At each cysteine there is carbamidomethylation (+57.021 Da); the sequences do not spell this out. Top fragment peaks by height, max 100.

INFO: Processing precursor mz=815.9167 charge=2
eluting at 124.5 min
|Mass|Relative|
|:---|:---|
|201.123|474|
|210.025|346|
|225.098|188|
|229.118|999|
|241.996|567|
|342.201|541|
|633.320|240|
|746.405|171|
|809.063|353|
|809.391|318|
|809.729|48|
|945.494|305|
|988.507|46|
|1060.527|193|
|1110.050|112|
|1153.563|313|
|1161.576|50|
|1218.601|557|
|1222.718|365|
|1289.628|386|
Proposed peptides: {"DLLAGTDGAAIEQQTK": "99%"}
Calculated monoisotopic mass: 1629.8210 Da; Explained intensity: 60%; Bond coverage: 8 of 15; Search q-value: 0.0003; Species: Pseudomonas putida; Measured neutral mass: 1629.819 Da; Order taken from the database: D1-L2, G8-A10, E12-K16
Peak identities:
229.118	b2
1218.601	y12
342.201	b3
201.123	a2
1289.628	y13
945.494	y9
633.320	y5
1060.527	y10
746.405	y6
1161.576	y11

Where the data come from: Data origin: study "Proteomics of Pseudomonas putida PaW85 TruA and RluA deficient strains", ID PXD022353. The biological source of the sample is Pseudomonas putida KT2440. The sample: strain: PaW85 (KT2440 isogenic); material: whole cells; genotype: rluA deletion; medium: M9 glucose + casamino acids; time: mid-log phase. The peptides come from proteins digested with trypsin. Measurements were performed with LTQ Orbitrap XL as the instrument.